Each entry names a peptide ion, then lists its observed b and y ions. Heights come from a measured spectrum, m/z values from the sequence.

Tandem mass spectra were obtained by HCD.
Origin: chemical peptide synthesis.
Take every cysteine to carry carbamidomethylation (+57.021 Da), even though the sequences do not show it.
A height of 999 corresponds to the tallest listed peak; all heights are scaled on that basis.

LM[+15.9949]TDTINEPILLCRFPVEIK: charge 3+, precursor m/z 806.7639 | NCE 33
m/z 147.113 intensiteit 459 y1
m/z 260.197 intensiteit 733 y2
m/z 261.127 intensiteit 999 b2
m/z 362.174 intensiteit 177 b3
m/z 389.239 intensiteit 215 y3
m/z 477.201 intensiteit 127 b4
m/z 524.784 intensiteit 14 y8²⁺
m/z 578.249 intensiteit 58 b5
m/z 581.326 intensiteit 70 y9²⁺
m/z 585.361 intensiteit 244 y5
m/z 637.868 intensiteit 97 y10²⁺
m/z 691.333 intensiteit 24 b6
m/z 694.410 intensiteit 18 y11²⁺
m/z 732.429 intensiteit 94 y6
m/z 742.937 intensiteit 945 y12²⁺
m/z 807.458 intensiteit 293 y13²⁺
m/z 864.479 intensiteit 708 y14²⁺
m/z 888.530 intensiteit 122 y7
m/z 921.021 intensiteit 339 y15²⁺
m/z 934.419 intensiteit 42 b8
m/z 971.545 intensiteit 378 y16²⁺
m/z 1015.526 intensiteit 160 b17²⁺
m/z 1029.059 intensiteit 268 y17²⁺
m/z 1048.561 intensiteit 353 y8
m/z 1079.583 intensiteit 690 y18²⁺
m/z 1153.100 intensiteit 23 y19²⁺
m/z 1161.645 intensiteit 341 y9
m/z 1274.729 intensiteit 317 y10
m/z 1387.813 intensiteit 74 y11
m/z 1484.866 intensiteit 637 y12
m/z 1613.908 intensiteit 61 y13
m/z 1727.951 intensiteit 70 y14

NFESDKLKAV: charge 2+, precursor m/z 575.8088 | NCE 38
m/z 118.086 intensiteit 933 y1
m/z 189.123 intensiteit 944 y2
m/z 262.119 intensiteit 999 b2
m/z 317.218 intensiteit 817 y3
m/z 380.732 intensiteit 244 y7²⁺
m/z 391.161 intensiteit 854 b3
m/z 430.302 intensiteit 371 y4
m/z 445.253 intensiteit 241 y8²⁺
m/z 673.424 intensiteit 384 y6
m/z 760.456 intensiteit 542 y7
m/z 834.399 intensiteit 285 b7
m/z 889.499 intensiteit 739 y8

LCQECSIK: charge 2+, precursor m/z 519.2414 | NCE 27
m/z 147.113 intensiteit 95 y1
m/z 260.197 intensiteit 26 y2
m/z 274.122 intensiteit 463 b2
m/z 347.229 intensiteit 52 y3
m/z 382.684 intensiteit 16 y6²⁺
m/z 402.181 intensiteit 36 b3
m/z 462.699 intensiteit 687 y7²⁺
m/z 507.260 intensiteit 121 y4
m/z 531.223 intensiteit 25 b4
m/z 636.302 intensiteit 223 y5
m/z 691.254 intensiteit 9 b5
m/z 764.361 intensiteit 999 y6
m/z 778.286 intensiteit 14 b6
m/z 891.370 intensiteit 8 b7
m/z 924.391 intensiteit 368 y7

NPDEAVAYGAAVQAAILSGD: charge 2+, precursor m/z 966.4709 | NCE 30
m/z 134.045 intensiteit 102 y1
m/z 191.066 intensiteit 258 y2
m/z 212.103 intensiteit 154 b2
m/z 278.098 intensiteit 584 y3
m/z 327.130 intensiteit 56 b3
m/z 391.182 intensiteit 697 y4
m/z 456.173 intensiteit 266 b4
m/z 504.266 intensiteit 205 y5
m/z 527.210 intensiteit 757 b5
m/z 575.304 intensiteit 81 y6
m/z 626.278 intensiteit 926 b6
m/z 646.341 intensiteit 75 y7
m/z 697.315 intensiteit 784 b7
m/z 774.399 intensiteit 105 y8
m/z 860.378 intensiteit 517 b8
m/z 917.400 intensiteit 244 b9
m/z 944.505 intensiteit 38 y10
m/z 988.437 intensiteit 507 b10
m/z 1059.474 intensiteit 999 b11
m/z 1158.543 intensiteit 496 b12
m/z 1357.638 intensiteit 78 b14
m/z 1428.675 intensiteit 201 b15
m/z 1541.759 intensiteit 37 b16

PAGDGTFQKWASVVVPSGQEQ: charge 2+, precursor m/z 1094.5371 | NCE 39
m/z 147.076 intensiteit 628 y1
m/z 169.097 intensiteit 228 b2
m/z 226.119 intensiteit 179 b3
m/z 276.119 intensiteit 212 y2
m/z 341.146 intensiteit 453 b4
m/z 499.215 intensiteit 837 b6
m/z 548.231 intensiteit 96 y5
m/z 645.284 intensiteit 999 y6
m/z 646.283 intensiteit 316 b7
m/z 744.352 intensiteit 142 y7
m/z 774.342 intensiteit 264 b8
m/z 902.437 intensiteit 291 b9
m/z 1088.516 intensiteit 155 b10
m/z 1159.553 intensiteit 120 b11
m/z 1246.585 intensiteit 156 b12
m/z 1345.654 intensiteit 118 b13
m/z 1444.722 intensiteit 118 b14

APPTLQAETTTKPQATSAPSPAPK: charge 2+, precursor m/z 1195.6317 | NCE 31
m/z 169.097 intensiteit 164 b2
m/z 244.166 intensiteit 287 y2
m/z 412.255 intensiteit 387 y4
m/z 480.282 intensiteit 220 b5
m/z 596.340 intensiteit 528 y6
m/z 608.340 intensiteit 362 b6
m/z 667.377 intensiteit 255 y7
m/z 679.377 intensiteit 251 b7
m/z 808.420 intensiteit 206 b8
m/z 897.965 intensiteit 98 b18²⁺
m/z 909.468 intensiteit 202 b9
m/z 1010.515 intensiteit 177 b10
m/z 1074.053 intensiteit 93 b22²⁺
m/z 1111.563 intensiteit 278 b11
m/z 1111.587 intensiteit 278 y22²⁺
m/z 1151.605 intensiteit 999 y12
m/z 1160.113 intensiteit 539 y23²⁺
m/z 1239.658 intensiteit 226 b12
m/z 1279.700 intensiteit 163 y13
m/z 1380.748 intensiteit 164 y14
m/z 1481.796 intensiteit 128 y15
m/z 1582.844 intensiteit 172 y16
m/z 1711.886 intensiteit 171 y17
m/z 1782.923 intensiteit 153 y18